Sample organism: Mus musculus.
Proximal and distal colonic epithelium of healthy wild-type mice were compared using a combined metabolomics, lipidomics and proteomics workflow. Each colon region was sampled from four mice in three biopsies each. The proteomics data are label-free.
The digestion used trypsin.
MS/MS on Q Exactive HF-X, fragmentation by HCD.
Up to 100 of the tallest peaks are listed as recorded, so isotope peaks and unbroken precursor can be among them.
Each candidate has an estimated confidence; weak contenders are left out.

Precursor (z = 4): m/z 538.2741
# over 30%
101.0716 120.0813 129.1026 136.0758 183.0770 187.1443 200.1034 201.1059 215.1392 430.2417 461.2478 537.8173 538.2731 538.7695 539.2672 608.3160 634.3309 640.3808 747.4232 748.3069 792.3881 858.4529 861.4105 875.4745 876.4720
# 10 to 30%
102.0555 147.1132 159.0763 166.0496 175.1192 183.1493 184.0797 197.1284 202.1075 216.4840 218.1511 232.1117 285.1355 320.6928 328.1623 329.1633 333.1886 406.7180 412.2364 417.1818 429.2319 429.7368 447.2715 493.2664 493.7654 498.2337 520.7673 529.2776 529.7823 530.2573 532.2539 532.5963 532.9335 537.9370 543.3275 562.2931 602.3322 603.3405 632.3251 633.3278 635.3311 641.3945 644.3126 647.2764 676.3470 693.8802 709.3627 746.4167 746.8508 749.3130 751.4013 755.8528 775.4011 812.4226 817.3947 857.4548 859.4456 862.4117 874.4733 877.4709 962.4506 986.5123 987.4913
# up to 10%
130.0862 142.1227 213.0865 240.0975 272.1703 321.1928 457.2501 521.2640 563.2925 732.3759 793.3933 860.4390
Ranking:
  TGYETSKKDPSQTSPLGTPR, 0.90
PTMs: none; Mass error: +1.0 ppm; Backbone bonds with an ion: 6 of 19; Protein match: Pleckstrin homology domain-containing family A member 6 (Plekha6, Q7TQG1); Residues: 851-870; Protein's organism: Mus musculus
Annotation: y1 at 175.1192, y2 at 272.1703, y4 at 430.2417, y5 at 543.3275, y6 at 640.3808, y6^2+ at 320.6928, b2 at 159.0763, b14^2+ at 755.8528, y4-18 at 412.2364, y11-17^2+ at 562.2931, y18-18^2+ at 987.4913, b14-18^2+ at 746.8508, precursor^4+ at 538.2731, immonium Q at 101.0716, immonium E at 102.0555, immonium Y at 136.0758, y6^2+ M+1 at 321.1928